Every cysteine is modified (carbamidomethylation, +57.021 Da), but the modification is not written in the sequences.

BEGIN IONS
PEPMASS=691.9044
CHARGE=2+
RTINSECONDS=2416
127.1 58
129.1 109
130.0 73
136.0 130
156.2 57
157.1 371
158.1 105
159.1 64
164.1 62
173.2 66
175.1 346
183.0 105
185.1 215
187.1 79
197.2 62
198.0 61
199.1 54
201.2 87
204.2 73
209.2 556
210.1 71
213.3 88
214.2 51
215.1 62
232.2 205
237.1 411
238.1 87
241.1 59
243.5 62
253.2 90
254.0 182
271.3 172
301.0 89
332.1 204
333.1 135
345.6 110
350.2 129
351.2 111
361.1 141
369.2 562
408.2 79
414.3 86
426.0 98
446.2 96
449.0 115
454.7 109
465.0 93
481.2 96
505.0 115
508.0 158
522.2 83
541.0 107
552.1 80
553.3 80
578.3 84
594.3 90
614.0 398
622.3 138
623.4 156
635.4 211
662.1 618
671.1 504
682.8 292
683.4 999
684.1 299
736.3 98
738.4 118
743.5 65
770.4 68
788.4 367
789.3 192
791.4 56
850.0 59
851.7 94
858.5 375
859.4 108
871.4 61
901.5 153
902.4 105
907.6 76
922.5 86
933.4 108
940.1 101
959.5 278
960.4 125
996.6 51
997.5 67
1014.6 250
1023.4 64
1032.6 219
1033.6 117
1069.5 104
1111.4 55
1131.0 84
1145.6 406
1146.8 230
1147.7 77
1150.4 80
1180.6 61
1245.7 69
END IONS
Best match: RPDRPGVGFLLR
Est. probability: 0.99
Modified residues: none; Chemical formula: C62H103N21O15; Theoretical neutral mass: 1381.7943 Da; Precursor mass error: -0.0 ppm; Bonds covered: 6 of 11; Protein: Carboxyltransferase subunit of acetyl-CoA carboxylase (accD3, I7G8E8); Location: 251-262; Neutral mass: 1381.794 Da; Stretches of unproven order: G6-L11
Fragment matches: 129.1 a(1); 157.1 y(1)-H2O; 175.1 y(1); 237.1 b(2)-NH3; 254.0 b(2); 369.2 b(3); 508.0 y(9)++; 594.3 a(5); 614.0 y(11)++; 622.3 b(5); 682.8 prec-H2O++; 743.5 y(7)-H2O; 858.5 y(8); 859.4 y(8) M+1; 996.6 y(9)-H2O; 997.5 y(9)-NH3; 1014.6 y(9)

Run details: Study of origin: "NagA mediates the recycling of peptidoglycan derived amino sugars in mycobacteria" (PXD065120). Taxonomy: Mycolicibacterium smegmatis. Conditions of this sample: material: whole cells; medium: Middlebrook 7H9; time: mid-exponential phase (OD600 0.8); genotype: wild type. The peptides come from proteins digested with trypsin. What were the spectra measured on? Orbitrap Fusion. Expect fragment mass errors of up to 0.5 m/z.